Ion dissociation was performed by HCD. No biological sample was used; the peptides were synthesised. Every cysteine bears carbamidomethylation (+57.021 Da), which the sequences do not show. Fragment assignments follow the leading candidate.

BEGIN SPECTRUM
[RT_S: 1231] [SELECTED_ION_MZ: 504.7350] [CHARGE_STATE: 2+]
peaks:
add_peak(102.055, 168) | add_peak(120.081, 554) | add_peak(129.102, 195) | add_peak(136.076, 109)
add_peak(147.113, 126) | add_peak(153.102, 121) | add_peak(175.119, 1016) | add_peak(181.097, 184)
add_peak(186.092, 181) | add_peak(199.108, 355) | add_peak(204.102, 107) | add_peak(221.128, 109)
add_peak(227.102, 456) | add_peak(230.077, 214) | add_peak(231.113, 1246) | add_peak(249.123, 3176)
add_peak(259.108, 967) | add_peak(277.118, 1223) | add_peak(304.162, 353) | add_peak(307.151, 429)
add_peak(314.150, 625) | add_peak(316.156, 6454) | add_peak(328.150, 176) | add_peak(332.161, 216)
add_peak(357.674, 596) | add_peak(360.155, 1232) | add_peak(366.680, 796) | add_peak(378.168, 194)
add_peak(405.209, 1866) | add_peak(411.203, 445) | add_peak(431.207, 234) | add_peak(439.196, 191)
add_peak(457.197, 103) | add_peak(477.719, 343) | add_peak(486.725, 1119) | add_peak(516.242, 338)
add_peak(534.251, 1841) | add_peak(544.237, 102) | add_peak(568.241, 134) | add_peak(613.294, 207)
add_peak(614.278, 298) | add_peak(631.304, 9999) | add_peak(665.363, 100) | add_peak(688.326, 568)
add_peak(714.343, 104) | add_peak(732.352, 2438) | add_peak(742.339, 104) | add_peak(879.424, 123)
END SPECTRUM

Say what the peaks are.
102.055 (a1) | 120.081 (Imm-F) | 175.119 (y1) | 181.097 (internal-TP-H2O) | 199.108 (internal-TP) | 227.102 (internal-PE) | 249.123 (a2) | 259.108 (b2-H2O) | 277.118 (b2) | 304.162 (y2) | 307.151 (y5-H2O 2+) | 316.156 (y5 2+) | 328.150 (internal-TPE) | 357.674 (y6-H2O 2+) | 360.155 (b3-H2O) | 366.680 (y6 2+) | 378.168 (b3) | 405.209 (y3) | 431.207 (y7-H2O 2+) | 516.242 (y4-H2O) | 534.251 (y4) | 613.294 (y5-H2O) | 614.278 (y5-NH3) | 631.304 (y5) | 714.343 (y6-H2O) | 732.352 (y6) | 879.424 (y7)

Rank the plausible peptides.
EFTPETER, 0.99

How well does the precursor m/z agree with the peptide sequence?
The error is -0.5 ppm relative to the theoretical m/z of 504.7353.

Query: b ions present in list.
b2 and b3.

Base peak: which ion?
m/z 631.304 is identified as y5, representing the last 5 residues (PETER), charge 1+.

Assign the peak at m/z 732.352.
You are looking at y6 at m/z 732.352, which corresponds to the last 6 residues (TPETER), charge 1+.